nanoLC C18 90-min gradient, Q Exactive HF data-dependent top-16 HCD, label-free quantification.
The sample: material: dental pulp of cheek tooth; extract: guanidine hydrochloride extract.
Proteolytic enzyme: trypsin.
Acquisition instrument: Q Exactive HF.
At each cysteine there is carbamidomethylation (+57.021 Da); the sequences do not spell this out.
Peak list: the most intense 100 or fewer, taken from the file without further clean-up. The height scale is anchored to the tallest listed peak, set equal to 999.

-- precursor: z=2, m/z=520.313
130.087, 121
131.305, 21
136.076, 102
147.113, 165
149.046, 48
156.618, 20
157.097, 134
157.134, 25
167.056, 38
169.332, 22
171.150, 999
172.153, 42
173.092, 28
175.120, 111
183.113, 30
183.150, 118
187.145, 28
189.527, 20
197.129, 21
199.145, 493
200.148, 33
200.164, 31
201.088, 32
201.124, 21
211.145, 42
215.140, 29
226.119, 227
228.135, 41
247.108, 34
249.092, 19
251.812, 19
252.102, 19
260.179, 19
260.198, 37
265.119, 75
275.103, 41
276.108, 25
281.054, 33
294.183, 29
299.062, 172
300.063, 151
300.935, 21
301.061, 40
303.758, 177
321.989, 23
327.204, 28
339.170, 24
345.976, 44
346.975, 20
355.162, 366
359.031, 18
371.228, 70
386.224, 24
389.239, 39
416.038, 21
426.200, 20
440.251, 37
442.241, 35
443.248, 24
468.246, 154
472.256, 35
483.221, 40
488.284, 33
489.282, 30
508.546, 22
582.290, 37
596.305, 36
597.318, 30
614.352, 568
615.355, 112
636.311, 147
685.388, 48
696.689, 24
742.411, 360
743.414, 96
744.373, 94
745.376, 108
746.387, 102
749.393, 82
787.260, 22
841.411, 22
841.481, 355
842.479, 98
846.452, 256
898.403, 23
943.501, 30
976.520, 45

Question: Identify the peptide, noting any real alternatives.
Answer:
#1 VVVGAPQEIK (0.99)

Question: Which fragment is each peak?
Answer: 171.150 a(2), 614.352 y(5), 199.145 b(2), 355.162 internal PQE, 742.411 y(7), 841.481 y(8), 226.119 internal PQ, 147.113 y(1), 468.246 internal PQEI, 157.097 internal VG, 130.087 y(1)-NH3, 615.355 y(5) isotope, 842.479 y(8) isotope, 743.414 y(7) isotope, 371.228 y(3)-H2O, 685.388 y(6), 172.153 a(2) isotope, 228.135 internal VGA, 389.239 y(3), 260.198 y(2), 200.148 b(2) isotope, 327.204 internal VVGA, 426.200 internal APQE

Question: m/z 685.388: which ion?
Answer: Identity of m/z 685.388: y(6) - the last 6 residues (APQEIK), charge 1+.

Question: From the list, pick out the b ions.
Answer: b2.